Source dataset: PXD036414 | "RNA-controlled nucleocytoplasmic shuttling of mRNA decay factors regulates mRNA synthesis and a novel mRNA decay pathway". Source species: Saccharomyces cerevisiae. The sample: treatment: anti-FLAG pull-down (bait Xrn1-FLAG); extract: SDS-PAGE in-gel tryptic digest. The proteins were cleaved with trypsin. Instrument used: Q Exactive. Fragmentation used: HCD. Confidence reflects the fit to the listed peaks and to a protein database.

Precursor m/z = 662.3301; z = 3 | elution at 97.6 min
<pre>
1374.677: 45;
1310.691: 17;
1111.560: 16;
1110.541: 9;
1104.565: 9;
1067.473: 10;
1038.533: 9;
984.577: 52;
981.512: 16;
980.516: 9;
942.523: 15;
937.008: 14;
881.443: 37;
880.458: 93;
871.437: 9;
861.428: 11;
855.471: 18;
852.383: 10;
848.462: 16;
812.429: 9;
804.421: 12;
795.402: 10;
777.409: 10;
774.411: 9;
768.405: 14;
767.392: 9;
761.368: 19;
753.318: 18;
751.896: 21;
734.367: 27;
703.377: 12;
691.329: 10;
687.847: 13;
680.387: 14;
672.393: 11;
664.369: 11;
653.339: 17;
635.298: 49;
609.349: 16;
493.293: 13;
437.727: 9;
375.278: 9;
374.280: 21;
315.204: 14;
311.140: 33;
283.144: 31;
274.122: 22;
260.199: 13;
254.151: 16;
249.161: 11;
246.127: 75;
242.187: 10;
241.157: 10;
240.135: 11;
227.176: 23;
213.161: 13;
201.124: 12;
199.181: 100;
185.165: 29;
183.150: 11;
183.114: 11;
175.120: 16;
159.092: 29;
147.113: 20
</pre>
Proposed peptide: LYQNNQIMVFVGETGSGK, very likely, 90%
PTMs: none | Chemical formula: C87H137N23O28S | Share of listed intensity explained: 15% | Cleavages seen: 7 of 17 | Protein: Pre-mRNA-splicing factor ATP-dependent RNA helicase PRP43 (PRP43, P53131) | Position in protein: 105-122 | Organism: Saccharomyces cerevisiae | Neutral mass: 1983.968 Da | Stretches of unproven order: L1-Q6, G12-G17
Peak identities: y1 at 147.11, y7 at 635.30, y8 at 734.37, y9 at 881.44, y10 at 980.52, y11 at 1111.56, b6 at 761.37, b9 at 1104.57, a2 at 249.16